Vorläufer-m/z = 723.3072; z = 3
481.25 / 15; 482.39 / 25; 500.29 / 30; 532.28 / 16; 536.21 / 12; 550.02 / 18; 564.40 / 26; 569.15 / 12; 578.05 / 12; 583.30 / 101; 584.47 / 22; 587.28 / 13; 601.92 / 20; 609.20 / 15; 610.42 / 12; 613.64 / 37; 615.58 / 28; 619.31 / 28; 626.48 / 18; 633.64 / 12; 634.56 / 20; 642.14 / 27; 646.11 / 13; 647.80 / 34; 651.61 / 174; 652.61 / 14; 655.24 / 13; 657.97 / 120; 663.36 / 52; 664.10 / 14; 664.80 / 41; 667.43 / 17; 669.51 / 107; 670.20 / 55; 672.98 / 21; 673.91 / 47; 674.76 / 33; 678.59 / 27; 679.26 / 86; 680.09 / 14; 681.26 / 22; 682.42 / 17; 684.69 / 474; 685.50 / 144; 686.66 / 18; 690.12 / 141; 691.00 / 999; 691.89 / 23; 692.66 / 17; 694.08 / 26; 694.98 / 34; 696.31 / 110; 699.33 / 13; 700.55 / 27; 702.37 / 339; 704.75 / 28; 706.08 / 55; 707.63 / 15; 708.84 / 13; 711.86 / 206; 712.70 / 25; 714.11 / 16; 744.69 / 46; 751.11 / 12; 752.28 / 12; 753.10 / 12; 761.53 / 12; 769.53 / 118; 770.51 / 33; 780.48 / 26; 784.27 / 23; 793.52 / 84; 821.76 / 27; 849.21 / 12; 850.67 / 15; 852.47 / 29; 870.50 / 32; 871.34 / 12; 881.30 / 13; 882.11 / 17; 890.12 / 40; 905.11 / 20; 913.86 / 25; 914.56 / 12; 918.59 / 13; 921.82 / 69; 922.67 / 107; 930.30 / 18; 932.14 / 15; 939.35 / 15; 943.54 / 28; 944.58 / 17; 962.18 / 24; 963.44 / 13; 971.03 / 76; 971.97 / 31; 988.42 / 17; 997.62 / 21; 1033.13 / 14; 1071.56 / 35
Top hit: VQNSHDVYKM[Oxidation]T[Phospho]GETGSYR
Probability: 90%
Molecular formula: C87H135N26O35PS | Error: -2.0 ppm | Share of listed intensity explained: 37% | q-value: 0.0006 | Source protein: Serine/threonine-protein kinase VIK (VIK, Q9XI87) | Observed mass: 2166.900 Da | Order not fixed by the main ion series: V1-Q2, N3-S4, H5-D6, M10-T11, G12-E13, G15-R18
Peak annotations: y_4 = 482.39, y_5 = 583.30, y_5 iso1 = 584.47, b_11-H3PO4++ = 651.61, y_17-H3PO4+++ = 657.97, b_6 = 681.26, precursor-H3PO4+++ = 691.00, y_7 = 769.53, y_7 iso1 = 770.51, b_7 = 780.48, b_13++ = 793.52, y_8-H3PO4 = 852.47, y_14++ = 870.50, b_8 = 943.54, b_8 iso1 = 944.58, y_16++ = 971.03, b_9 = 1071.56

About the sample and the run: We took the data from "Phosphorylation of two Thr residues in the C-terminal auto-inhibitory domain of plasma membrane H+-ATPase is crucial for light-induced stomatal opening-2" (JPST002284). This sample is of Arabidopsis thaliana origin. Guard cell protoplasts, TCA precipitation, urea lysis, reduction/alkylation, Lys-C/trypsin digestion, HAMMOC titania phosphopeptide enrichment, nanoLC C18 (80 min gradient), LTQ-Orbitrap DDA. Conditions of this sample: material: guard cell protoplasts; extract: phosphopeptide enrichment (HAMMOC titania). Cleaved with trypsin. Measured on LTQ Orbitrap. Fragments were measured at unit resolution, so match them within 0.5 m/z.